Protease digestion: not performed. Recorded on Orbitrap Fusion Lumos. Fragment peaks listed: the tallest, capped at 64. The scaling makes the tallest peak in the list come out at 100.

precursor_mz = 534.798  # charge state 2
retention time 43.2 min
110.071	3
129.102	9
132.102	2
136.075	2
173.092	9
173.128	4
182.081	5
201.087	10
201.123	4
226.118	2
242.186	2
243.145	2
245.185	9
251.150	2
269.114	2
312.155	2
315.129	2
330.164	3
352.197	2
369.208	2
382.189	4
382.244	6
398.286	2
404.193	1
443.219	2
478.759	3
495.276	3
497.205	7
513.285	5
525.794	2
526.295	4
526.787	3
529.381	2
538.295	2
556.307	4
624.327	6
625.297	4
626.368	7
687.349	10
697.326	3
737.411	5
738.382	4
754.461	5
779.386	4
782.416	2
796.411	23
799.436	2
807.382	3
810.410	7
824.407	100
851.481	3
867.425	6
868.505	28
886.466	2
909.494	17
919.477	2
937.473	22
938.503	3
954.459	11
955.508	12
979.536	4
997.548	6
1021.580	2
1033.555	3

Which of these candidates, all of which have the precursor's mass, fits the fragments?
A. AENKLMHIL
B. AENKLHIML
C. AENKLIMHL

The answer is A.

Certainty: 99%
Assignments: imm H at 110.071; y1 at 132.102; a2 at 173.092; b2 at 201.087; internal-KL at 242.186; internal-NK at 243.145; y2 at 245.185; internal-HI at 251.150; b3 at 315.129; internal-LMH at 382.189; y3 at 382.244; b7-NH3^2 at 404.193; b4 at 443.219; y4-H2O at 495.276; y4 at 513.285; precursor-H2O^2 at 525.794; b5-H2O at 538.295; b5 at 556.307; y5 at 626.368; b6 at 687.349; y6 at 754.461; a7 at 796.411; b7-NH3 at 807.382; b7 at 824.407; y7-NH3 at 851.481; y7 at 868.505; b8-H2O at 919.477; y8-H2O at 979.536; y8 at 997.548
Likely interfering peptide: LSELKPMSY/2 at m/z 534.28, with y1 at 182.081; b2 at 201.123; y2 at 269.114; b3 at 330.164; y4 at 497.205; y5 at 625.297; y6 at 738.382; b7 at 799.436; y7 at 867.425; b8 at 886.466; y8 at 954.459